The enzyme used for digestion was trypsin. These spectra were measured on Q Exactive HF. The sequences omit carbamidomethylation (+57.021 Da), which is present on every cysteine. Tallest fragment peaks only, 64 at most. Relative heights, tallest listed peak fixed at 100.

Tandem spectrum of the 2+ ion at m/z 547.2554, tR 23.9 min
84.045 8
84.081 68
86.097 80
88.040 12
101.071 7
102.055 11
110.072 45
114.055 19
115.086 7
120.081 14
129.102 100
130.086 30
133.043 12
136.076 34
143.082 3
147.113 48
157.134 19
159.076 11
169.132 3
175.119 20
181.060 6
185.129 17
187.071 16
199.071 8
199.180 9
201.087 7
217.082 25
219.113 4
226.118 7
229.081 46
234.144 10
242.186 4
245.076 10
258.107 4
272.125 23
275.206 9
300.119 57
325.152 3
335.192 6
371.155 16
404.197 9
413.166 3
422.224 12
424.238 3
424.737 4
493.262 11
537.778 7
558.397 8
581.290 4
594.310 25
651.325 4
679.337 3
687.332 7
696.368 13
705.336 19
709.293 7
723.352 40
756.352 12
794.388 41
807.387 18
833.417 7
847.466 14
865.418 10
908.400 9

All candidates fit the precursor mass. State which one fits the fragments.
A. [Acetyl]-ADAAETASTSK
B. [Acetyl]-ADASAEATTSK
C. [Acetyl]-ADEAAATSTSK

The answer is A.

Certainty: almost certain
What each peak is:
mz,ion
84.05,E-18 immonium
84.08,K-17 immonium
88.04,D immonium
102.06,E immonium
114.06,b_1
129.10,y_1-18
130.09,y_1-17
147.11,y_1
201.09,a_2
229.08,b_2
234.14,y_2
258.11,int(DAA)
272.13,a_3
300.12,b_3
335.19,y_3
371.16,b_4
422.22,y_4
493.26,y_5
594.31,y_6
705.34,y_7-18
723.35,y_7
794.39,y_8
865.42,y_9